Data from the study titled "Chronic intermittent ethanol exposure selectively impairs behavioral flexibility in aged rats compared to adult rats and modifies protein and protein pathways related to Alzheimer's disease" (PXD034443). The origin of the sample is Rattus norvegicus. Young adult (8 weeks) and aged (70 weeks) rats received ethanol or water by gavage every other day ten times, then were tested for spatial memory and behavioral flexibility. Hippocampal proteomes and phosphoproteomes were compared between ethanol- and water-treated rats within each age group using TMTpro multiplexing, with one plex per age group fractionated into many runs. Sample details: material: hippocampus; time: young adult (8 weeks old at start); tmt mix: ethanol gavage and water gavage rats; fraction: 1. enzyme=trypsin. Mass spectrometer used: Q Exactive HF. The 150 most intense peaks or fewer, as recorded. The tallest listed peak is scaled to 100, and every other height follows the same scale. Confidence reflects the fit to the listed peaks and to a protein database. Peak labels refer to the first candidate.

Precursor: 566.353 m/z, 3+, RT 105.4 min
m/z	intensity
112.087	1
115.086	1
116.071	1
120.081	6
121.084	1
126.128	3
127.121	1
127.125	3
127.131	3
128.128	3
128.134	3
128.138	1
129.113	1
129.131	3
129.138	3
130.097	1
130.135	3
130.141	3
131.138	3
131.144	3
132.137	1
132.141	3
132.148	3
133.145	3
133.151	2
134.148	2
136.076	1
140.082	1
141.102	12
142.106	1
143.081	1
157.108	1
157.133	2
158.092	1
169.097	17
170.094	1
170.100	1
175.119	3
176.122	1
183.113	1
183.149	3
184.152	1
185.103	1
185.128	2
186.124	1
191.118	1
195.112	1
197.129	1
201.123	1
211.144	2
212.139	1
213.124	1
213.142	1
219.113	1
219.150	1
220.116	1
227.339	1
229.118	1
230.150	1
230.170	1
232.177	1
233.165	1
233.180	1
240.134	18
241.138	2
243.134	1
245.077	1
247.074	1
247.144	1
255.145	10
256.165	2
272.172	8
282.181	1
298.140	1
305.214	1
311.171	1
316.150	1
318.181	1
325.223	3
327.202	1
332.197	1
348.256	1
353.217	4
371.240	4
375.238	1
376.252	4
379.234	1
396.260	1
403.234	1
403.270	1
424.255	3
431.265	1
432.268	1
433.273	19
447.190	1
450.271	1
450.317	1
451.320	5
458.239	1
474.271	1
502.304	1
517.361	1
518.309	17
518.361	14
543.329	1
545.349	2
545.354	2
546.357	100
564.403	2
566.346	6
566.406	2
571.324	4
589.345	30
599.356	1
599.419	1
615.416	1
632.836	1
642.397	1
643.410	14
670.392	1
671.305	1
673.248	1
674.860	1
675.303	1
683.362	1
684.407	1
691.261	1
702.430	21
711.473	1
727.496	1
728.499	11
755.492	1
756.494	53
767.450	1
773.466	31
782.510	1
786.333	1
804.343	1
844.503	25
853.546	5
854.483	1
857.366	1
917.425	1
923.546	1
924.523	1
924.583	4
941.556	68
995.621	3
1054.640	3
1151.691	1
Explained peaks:
  112.087 immonium R-NH3
  115.086 internal AA-CO
  120.081 immonium F
  121.084 immonium F 13C
  126.128 tag reporter
  127.121 tag reporter
  127.125 tag reporter
  127.131 tag reporter
  128.128 tag reporter
  128.134 tag reporter
  128.138 tag reporter
  129.113 immonium R
  129.131 tag reporter
  129.138 tag reporter
  130.135 tag reporter
  130.141 tag reporter
  131.138 tag reporter
  131.144 tag reporter
  132.137 tag reporter
  132.141 tag reporter
  132.148 tag reporter
  133.145 tag reporter
  133.151 tag reporter
  134.148 tag reporter
  141.102 internal PA-CO
  142.106 internal PA-CO 13C
  143.081 internal AA
  157.108 y1-H2O
  157.133 internal AL-CO
  158.092 y1-NH3
  169.097 internal PA
  170.100 internal PA 13C
  175.119 y1
  176.122 y1 13C
  183.149 internal LP-CO
  184.152 internal LP-CO 13C
  185.128 internal AL
  186.124 y3 2+
  191.118 internal AF-CO
  197.129 internal VP
  211.144 internal LP
  219.113 internal AF
  219.150 internal FV-CO
  220.116 internal AF 13C
  240.134 internal PAA
  241.138 internal PAA 13C
  247.144 internal FV
  255.145 y2-NH3
  256.165 internal AAL
  272.172 y2
  282.181 internal LPA
  305.214 intact tag
  318.181 internal AFV
  327.202 internal AALA
  332.197 internal LAF
  348.256 a1
  353.217 internal LPAA
  371.240 y3
  376.252 b1
  379.234 internal PLPA
  403.234 internal ALAF
  424.255 internal PAALA
  431.265 internal LAFV
  433.273 b2
  450.271 internal PLPAA
  518.309 y4
  518.361 a3
  546.357 b3
  571.324 internal PAALAF
  589.345 y5
  615.416 a4
  643.410 b4
  702.430 y6
  728.499 a5
  756.494 b5
  773.466 y7
  844.503 y8
  853.546 b6
  924.523 y9-NH3
  924.583 b7
  941.556 y9
  995.621 b8
  1054.640 y10
  1151.691 y11
Sequence: (tmtpro)-AGLPLPAALAFVPR - 99%
PTMs: a TMTpro tag on the N-terminus
Theoretical neutral mass: 1696.0361 Da
Share of listed intensity explained: 92%
Backbone bonds with an ion: 13 of 13
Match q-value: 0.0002
Order not shown by the fragments: none